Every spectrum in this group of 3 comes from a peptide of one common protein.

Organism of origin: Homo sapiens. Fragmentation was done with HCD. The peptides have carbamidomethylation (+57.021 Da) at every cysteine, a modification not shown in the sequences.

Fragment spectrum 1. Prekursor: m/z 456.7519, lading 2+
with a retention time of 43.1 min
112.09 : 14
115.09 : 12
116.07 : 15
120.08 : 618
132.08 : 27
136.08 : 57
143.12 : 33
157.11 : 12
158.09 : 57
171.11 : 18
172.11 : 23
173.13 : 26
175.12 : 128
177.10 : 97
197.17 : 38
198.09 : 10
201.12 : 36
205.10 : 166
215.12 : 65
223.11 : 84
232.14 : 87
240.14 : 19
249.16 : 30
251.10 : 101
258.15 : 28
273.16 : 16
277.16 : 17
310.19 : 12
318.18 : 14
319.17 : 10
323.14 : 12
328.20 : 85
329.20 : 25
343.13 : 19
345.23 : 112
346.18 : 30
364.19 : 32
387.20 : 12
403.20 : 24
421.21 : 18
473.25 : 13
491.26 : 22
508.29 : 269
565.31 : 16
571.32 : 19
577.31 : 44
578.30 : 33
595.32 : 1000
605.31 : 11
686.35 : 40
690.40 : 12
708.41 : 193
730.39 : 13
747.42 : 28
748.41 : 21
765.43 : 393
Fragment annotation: 112.09 is Imm-R-NH3, 120.08 is Imm-F, 136.08 is Imm-Y, 143.12 is int(GI-CO), 157.11 is y1-H2O, 158.09 is y1-NH3, 171.11 is int(GI), 173.13 is int(IS-CO), 175.12 is y1, 177.10 is a2, 201.12 is int(IS), 205.10 is b2, 215.12 is y2-NH3, 223.11 is int(SY-CO), 232.14 is y2, 240.14 is int(GIS-H2O), 249.16 is int(YL-CO), 251.10 is int(SY), 258.15 is int(GIS), 277.16 is int(YL), 318.18 is b3, 328.20 is y3-NH3, 345.23 is y3, 346.18 is int(ISY-H2O), 364.19 is int(ISY), 387.20 is b4-H2O, 421.21 is int(GISY), 491.26 is y4-NH3, 508.29 is y4, 577.31 is y5-H2O, 578.30 is y5-NH3, 595.32 is y5, 690.40 is y6-H2O, 708.41 is y6, 747.42 is y7-H2O, 748.41 is y7-NH3, 765.43 is y7
Top hit: FGISYLGR
Match confidence: almost certain, 99%

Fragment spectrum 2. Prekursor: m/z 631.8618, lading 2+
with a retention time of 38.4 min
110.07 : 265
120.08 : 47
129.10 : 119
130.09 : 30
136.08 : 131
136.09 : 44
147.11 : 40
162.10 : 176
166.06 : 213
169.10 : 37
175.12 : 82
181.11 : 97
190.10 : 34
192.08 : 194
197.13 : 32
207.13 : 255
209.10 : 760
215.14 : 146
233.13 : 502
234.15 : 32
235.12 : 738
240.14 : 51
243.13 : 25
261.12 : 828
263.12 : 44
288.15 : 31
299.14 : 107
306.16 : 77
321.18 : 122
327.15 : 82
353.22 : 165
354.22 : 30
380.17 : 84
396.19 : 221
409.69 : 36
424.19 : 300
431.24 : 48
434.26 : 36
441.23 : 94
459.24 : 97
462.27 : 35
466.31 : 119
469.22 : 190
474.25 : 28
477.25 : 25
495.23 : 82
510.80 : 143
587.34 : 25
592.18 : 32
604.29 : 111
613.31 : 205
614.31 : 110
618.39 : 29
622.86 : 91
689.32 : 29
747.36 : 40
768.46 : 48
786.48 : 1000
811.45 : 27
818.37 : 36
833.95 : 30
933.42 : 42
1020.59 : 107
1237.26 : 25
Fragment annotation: 110.07 is Imm-H, 129.10 is y1-H2O, 130.09 is y1-NH3, 147.11 is y1, 215.14 is a2, 234.15 is y2, 240.14 is int(PAA), 243.13 is b2, 306.16 is int(HPA), 321.18 is y3, 353.22 is int(PAAL), 434.26 is y4, 459.24 is b4-H2O, 462.27 is y9++, 466.31 is int(PAALI), 474.25 is int(PHPAA), 477.25 is b4, 510.80 is y10++, 618.39 is y6, 622.86 is p-H2O++, 768.46 is y8-H2O, 786.48 is y8, 811.45 is b8-H2O, 1020.59 is y10
Top hit: Q[+0.9840]LPHPAALISSK
Match confidence: almost certain, 99%

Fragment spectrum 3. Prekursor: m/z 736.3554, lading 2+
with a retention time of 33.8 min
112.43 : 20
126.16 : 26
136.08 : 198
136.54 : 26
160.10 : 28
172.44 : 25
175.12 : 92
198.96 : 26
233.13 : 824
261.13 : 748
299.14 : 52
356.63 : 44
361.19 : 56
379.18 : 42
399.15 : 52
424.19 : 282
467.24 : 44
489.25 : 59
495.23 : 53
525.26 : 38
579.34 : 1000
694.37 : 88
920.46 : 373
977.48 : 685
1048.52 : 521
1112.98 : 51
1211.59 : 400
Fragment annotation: 136.08 is Imm-Y, 175.12 is y1, 233.13 is a2, 261.13 is b2, 399.15 is int(GPED), 424.19 is b3, 489.25 is y9++, 495.23 is b4, 579.34 is y5, 694.37 is y6, 920.46 is y8, 977.48 is y9, 1048.52 is y10, 1211.59 is y11
Top hit: PYYAGPEDGPHLR
Match confidence: almost certain, 99%

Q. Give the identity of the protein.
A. TBC1 domain family member 25 (TBC1D25, Q3MII6).

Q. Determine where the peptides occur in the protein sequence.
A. FGISYLGR (82-89), PYYAGPEDGPHLR (300-312), QLPHPAALISSK (526-537).

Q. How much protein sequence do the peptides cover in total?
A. 5%, that is 33 of 688 residues.